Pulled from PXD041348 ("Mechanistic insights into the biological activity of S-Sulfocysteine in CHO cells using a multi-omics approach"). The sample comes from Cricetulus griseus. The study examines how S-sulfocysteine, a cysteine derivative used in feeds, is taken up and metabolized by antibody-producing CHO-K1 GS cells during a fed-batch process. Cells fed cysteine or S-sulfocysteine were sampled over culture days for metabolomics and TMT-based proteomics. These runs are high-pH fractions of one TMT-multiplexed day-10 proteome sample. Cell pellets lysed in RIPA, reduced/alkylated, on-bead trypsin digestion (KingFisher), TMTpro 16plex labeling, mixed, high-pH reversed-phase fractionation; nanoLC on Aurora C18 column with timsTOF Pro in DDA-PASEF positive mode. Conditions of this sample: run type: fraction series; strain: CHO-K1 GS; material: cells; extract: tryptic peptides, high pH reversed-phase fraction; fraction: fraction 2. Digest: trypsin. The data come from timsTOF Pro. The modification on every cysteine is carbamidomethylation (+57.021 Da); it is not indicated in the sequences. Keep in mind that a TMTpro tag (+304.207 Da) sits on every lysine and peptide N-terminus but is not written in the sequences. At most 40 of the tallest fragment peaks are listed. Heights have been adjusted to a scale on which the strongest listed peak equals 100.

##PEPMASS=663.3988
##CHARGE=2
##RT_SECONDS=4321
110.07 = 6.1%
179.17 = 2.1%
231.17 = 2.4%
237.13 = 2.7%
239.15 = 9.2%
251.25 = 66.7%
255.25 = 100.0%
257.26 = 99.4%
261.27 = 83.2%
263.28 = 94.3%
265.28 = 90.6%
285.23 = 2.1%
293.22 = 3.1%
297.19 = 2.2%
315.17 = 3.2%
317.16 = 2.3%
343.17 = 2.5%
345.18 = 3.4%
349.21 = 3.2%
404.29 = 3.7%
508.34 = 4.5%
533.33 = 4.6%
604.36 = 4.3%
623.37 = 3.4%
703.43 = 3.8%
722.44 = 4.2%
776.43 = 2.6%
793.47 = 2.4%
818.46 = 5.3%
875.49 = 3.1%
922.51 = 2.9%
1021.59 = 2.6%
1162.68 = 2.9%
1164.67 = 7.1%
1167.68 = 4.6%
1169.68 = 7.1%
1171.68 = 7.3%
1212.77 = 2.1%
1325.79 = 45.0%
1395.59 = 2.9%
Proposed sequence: VEAVDGK - likely, 80%; anything else - unlikely, 20%
Measured neutral mass: 1324.783 Da
Peaks accounted for: 508.34 -> y2, 623.37 -> y3, 722.44 -> y4, 793.47 -> y5, 922.51 -> y6, 404.29 -> b1, 533.33 -> b2, 604.36 -> b3, 703.43 -> b4, 818.46 -> b5, 875.49 -> b6, 776.43 -> y5-17, 1325.79 -> p